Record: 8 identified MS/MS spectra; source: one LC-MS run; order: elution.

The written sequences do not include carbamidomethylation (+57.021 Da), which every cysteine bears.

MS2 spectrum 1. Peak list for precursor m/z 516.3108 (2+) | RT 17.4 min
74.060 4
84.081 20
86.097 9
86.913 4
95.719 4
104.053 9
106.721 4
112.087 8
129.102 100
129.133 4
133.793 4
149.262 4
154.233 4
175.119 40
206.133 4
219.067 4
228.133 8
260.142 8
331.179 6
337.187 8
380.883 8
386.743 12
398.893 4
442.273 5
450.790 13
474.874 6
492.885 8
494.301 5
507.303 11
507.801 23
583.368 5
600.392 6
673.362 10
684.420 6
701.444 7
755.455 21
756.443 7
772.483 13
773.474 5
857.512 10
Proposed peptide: MKATGIVRR 99%
Peak assignments: 175.12 [y1], 600.39 [y5], 701.44 [y6], 772.48 [y7], 386.74 [y7(2+)], 450.79 [y8(2+)], 260.14 [b2], 331.18 [b3], 857.51 [b8], 583.37 [y5-NH3], 684.42 [y6-NH3], 755.46 [y7-NH3], 442.27 [y8-NH3(2+)], 507.30 [precursor-H2O(2+)], 507.80 [precursor-NH3(2+)], 74.06 [imm T], 84.08 [imm K-NH3], 86.10 [imm L/I], 104.05 [imm M], 112.09 [imm R-NH3]

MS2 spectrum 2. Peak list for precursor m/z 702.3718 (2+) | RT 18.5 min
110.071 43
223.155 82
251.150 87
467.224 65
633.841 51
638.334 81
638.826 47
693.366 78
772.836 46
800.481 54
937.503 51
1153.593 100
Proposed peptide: HLTDHGTLPERK 90%
Peak assignments: 1153.59 [y10], 633.84 [y11(2+)], 251.15 [b2], 467.22 [b4], 223.16 [a2], 693.37 [precursor-H2O(2+)], 110.07 [imm H]

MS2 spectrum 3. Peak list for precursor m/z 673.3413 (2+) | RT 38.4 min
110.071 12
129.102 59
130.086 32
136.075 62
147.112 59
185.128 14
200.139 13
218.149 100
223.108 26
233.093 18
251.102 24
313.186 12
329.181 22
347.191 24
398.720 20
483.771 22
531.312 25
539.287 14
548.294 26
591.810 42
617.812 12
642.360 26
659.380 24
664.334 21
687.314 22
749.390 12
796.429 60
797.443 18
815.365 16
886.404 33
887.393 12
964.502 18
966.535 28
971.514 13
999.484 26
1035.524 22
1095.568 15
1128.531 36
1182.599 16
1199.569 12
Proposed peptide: YSEGLHQAIEAK 99%
Peak assignments: 147.11 [y1], 218.15 [y2], 347.19 [y3], 531.31 [y5], 659.38 [y6], 796.43 [y7], 398.72 [y7(2+)], 966.54 [y9], 483.77 [y9(2+)], 1095.57 [y10], 548.29 [y10(2+)], 1182.60 [y11], 591.81 [y11(2+)], 251.10 [b2], 687.31 [b6], 815.37 [b7], 886.40 [b8], 999.48 [b9], 1128.53 [b10], 1199.57 [b11], 129.10 [y1-H2O], 130.09 [y1-NH3], 200.14 [y2-H2O], 329.18 [y3-H2O], 539.29 [y10-H2O(2+)], 233.09 [b2-H2O], 223.11 [a2], 664.33 [precursor-H2O(2+)], 185.13 [internal AI], 313.19 [internal QAI], 110.07 [imm H], 136.08 [imm Y]

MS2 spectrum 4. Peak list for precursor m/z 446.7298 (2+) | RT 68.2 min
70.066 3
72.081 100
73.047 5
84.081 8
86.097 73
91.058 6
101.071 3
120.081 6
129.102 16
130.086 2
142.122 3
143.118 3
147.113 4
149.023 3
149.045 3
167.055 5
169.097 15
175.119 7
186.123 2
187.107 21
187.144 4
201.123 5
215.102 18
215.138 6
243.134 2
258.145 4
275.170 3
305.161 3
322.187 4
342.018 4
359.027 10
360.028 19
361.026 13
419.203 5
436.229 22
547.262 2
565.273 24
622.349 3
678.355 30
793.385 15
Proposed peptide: VDLENFR 99%
Peak assignments: 175.12 [y1], 322.19 [y2], 436.23 [y3], 565.27 [y4], 678.36 [y5], 793.39 [y6], 215.10 [b2], 305.16 [y2-NH3], 419.20 [y3-NH3], 547.26 [y4-H2O], 187.11 [a2], 215.14 [internal LE-CO], 243.13 [internal LE], 72.08 [imm V], 86.10 [imm L/I], 120.08 [imm F]

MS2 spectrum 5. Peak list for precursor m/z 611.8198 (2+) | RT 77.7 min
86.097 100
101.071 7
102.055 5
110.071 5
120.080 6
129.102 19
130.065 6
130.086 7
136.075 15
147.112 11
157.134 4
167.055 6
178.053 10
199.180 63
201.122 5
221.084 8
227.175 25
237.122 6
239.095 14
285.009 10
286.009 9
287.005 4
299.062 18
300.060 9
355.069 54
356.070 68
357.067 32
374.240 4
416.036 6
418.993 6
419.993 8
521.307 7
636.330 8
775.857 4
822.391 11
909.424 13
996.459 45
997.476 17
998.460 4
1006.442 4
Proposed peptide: LLSSGEDFNLK 99%
Peak assignments: 147.11 [y1], 374.24 [y3], 521.31 [y4], 636.33 [y5], 822.39 [y7], 909.42 [y8], 996.46 [y9], 227.18 [b2], 129.10 [y1-H2O], 130.09 [y1-NH3], 199.18 [a2], 201.12 [internal LS], 86.10 [imm L/I], 102.06 [imm E], 120.08 [imm F]

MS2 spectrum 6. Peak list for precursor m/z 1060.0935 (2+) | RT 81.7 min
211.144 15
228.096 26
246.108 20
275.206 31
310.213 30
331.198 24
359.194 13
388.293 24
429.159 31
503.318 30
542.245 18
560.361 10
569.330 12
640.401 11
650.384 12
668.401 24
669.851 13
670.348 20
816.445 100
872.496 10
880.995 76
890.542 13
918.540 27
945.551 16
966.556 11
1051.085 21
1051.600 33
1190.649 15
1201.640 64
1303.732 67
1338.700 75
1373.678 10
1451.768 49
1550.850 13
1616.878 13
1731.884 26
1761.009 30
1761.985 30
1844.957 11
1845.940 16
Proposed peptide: STGLPLVLHGGTGIPTDDIKK 99%
Peak assignments: 275.21 [y2], 388.29 [y3], 503.32 [y4], 816.45 [y7], 1201.64 [y12], 1338.70 [y13], 669.85 [y13(2+)], 1451.77 [y14], 1550.85 [y15], 1761.01 [y17], 881.00 [y17(2+)], 246.11 [b3], 359.19 [b4], 569.33 [b6], 668.40 [b7], 918.54 [b9], 1190.65 [b13], 1303.73 [b14], 1616.88 [b17], 1731.88 [b18], 1844.96 [b19], 872.50 [y17-NH3(2+)], 228.10 [b3-H2O], 650.38 [b7-H2O], 331.20 [a4], 640.40 [a7], 890.54 [a9], 1051.09 [precursor-H2O(2+)], 211.14 [internal LP], 310.21 [internal PLV], 429.16 [internal PTDD], 542.25 [internal PTDDI], 670.35 [y13(2+) isotope]

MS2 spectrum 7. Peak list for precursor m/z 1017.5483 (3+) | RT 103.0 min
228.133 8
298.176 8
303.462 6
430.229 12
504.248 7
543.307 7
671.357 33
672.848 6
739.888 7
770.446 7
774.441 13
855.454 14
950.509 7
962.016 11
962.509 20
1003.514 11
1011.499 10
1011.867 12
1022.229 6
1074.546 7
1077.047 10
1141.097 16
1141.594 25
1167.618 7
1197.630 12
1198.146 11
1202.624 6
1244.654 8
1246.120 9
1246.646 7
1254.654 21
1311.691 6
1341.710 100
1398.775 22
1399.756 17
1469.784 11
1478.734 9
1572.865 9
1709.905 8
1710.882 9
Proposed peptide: TTLNINIKTEPFSLHPGLANDSVSGGVIR 90%
Peak assignments: 774.44 [y8], 1003.51 [y10], 1074.55 [y11], 1244.65 [y13], 1341.71 [y14], 671.36 [y14(2+)], 739.89 [y15(2+)], 962.02 [y19(2+)], 1077.05 [y21(2+)], 1141.10 [y22(2+)], 1197.63 [y23(2+)], 1254.65 [y24(2+)], 430.23 [b4], 543.31 [b5], 770.45 [b7], 1572.87 [b14], 1709.91 [b15], 855.45 [b15(2+)], 298.18 [b3-H2O], 1011.87 [precursor-NH3(3+)], 228.13 [internal LN], 962.51 [y19(2+) isotope], 1141.59 [y22(2+) isotope]

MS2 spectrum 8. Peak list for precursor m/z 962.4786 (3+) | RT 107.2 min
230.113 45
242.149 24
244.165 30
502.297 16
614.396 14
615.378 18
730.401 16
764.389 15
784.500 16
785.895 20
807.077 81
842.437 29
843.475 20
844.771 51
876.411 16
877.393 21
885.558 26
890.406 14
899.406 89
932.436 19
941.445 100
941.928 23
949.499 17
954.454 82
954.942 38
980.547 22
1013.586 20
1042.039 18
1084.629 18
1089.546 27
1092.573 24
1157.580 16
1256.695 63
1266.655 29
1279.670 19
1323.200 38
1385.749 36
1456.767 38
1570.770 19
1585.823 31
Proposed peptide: TQTNQETGQTIISGM(+15.99)GELHLDIIVDR 90%
Peak assignments: 502.30 [y4], 615.38 [y5], 730.40 [y6], 980.55 [y8], 1570.77 [y14], 785.90 [y14(2+)], 842.44 [y15(2+)], 949.50 [y17(2+)], 1042.04 [y19(2+)], 1092.57 [y20(2+)], 230.11 [b2]

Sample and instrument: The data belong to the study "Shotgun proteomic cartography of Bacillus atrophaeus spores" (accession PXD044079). The specimen is from Bacillus atrophaeus ATCC 9372. Sample details: strain: ATCC 9372; material: spores; extract: SDS-PAGE single band, trypsin digest. Protein digestion was performed with trypsin. The experiment used Q Exactive HF as its mass spectrometer.